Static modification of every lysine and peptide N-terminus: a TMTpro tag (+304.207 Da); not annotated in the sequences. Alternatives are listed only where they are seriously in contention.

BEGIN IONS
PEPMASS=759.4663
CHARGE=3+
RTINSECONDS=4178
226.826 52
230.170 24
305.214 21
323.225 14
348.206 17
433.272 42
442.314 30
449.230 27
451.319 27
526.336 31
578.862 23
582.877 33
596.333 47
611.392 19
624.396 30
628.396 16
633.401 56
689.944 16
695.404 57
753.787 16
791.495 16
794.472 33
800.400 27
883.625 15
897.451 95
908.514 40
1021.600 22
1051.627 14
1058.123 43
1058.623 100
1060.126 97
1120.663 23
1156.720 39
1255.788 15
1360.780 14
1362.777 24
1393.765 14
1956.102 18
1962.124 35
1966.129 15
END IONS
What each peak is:
y1 +K	451.32
y2 +K	883.63
y2^2+	442.31
y5 +SAD	1156.72
y5^2+	578.86
y6 +V	1255.79
y6^2+	628.40
y9^2+ +VNL	791.50
b1 +Q	433.27
b2 +Y	596.33
b3 +V	695.40
b4 +V	794.47
b5 +N	908.51
b6 +L	1021.60
b7 +V	1120.66
b10 +SAD	1393.77
y4-H2O^2+	526.34
precursor-NH3^3+	753.79
cleaved tag	305.21
Ranking:
1. QYVVNLVSADKK - very strong, 99%
Theoretical neutral mass: 2275.3722 Da; Precursor error: +2.2 ppm; Protein's organism: Bdellovibrio bacteriovorus; Order not fixed by the main ion series: S8-D10

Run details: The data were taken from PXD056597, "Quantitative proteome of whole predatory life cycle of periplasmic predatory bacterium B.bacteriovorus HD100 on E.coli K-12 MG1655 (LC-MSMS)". The analysed material came from Bdellovibrio bacteriovorus HD100. Sample conditions: strain: HD100 and K-12 MG1655; material: cell pellet; genotype: wild type; medium: Ca/HEPES buffer. Peptides were generated by digestion with trypsin. Acquisition instrument: Orbitrap Fusion Lumos.